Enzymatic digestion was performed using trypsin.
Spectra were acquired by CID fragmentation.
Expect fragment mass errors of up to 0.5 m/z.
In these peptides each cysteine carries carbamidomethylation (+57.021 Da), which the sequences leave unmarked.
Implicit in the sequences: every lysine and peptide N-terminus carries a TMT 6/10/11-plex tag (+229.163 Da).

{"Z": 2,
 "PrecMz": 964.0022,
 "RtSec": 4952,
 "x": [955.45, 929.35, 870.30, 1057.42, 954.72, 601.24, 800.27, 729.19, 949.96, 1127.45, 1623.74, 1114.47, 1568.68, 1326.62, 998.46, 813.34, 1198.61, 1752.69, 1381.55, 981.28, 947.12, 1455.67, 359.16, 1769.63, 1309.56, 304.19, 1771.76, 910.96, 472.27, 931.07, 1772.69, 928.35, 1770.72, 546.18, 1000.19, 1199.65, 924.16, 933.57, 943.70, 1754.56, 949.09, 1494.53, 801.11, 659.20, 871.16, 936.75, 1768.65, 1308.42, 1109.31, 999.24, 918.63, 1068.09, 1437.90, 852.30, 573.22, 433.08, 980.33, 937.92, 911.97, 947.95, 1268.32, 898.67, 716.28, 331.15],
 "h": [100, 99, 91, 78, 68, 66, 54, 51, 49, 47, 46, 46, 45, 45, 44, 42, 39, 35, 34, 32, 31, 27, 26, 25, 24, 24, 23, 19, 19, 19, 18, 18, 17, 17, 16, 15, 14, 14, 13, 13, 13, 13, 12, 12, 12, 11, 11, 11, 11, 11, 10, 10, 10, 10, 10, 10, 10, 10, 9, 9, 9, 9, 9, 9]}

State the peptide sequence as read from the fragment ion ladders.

The precursor appears at m/z 964.0022 with charge 2+; its neutral mass is 1925.990 Da.

The y ladder begins at 19.018 (water plus a proton) and is read from the C-terminus:
y2 304.19: +285.17 = a gap, perhaps E + R, or V + W
y3 433.08: +128.89 = E
y4 546.18: +113.10 = L/I
y5 659.20: +113.02 = L/I
y6 716.28: +57.08 = G
y7 813.34: +97.06 = P
y8 870.30: +56.96 = G
y9 998.46: +128.16 = Q
y10 1127.45: +128.99 = E
y11 1198.61: +71.16 = A
y12 1326.62: +128.01 = Q
y13 1455.67: +129.05 = E
y14 1568.68: +113.01 = L/I
What remains between the final y ion and the whole peptide (MH+)? 358.32 = E with the terminal +229.16

b-ion ladder, read starting at the N-terminus, from a single proton (1.007):
b1 359.16: +358.15 = E with the terminal +229.16
b2 472.27: +113.11 = L/I
b3 601.24: +128.97 = E
b4 729.19: +127.95 = Q
b5 800.27: +71.08 = A
b6 929.35: +129.08 = E
b7 1057.42: +128.07 = Q
b8 1114.47: +57.05 = G
b? 1381.55: +267.08 = a stretch that the mass alone does not identify
b? 1623.74: +242.19 = a gap, perhaps E + L/I, or N + Q
b? 1752.69: +128.95 = E
From the last b ion to the whole peptide (MH+, less water): 156.30 = R

The peptide comes out as ELEQAEQGPGLLEER, calculated mass 1925.990 Da. Caveat: nothing in these steps tells L from I.

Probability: 99%
Peak identities: y2 304.19, a1 331.15, b1 359.16, y3 433.08, b2 472.27, y4 546.18, a3 573.22, b3 601.24, y5 659.20, y6 716.28, b4 729.19, b5 800.27, b5 isotope 801.11, y7 813.34, y8-H2O 852.30, y8 870.30, y8 isotope 871.16, b6 929.35, precursor-H2O(2+) 954.72, y9-H2O 980.33, y9 998.46, b7 1057.42, b8 1114.47, y10 1127.45, y11 1198.61, y11 isotope 1199.65, y12-NH3 1309.56, y12 1326.62, b11 1381.55, y13 1455.67, y14 1568.68, b13 1623.74, b14 1752.69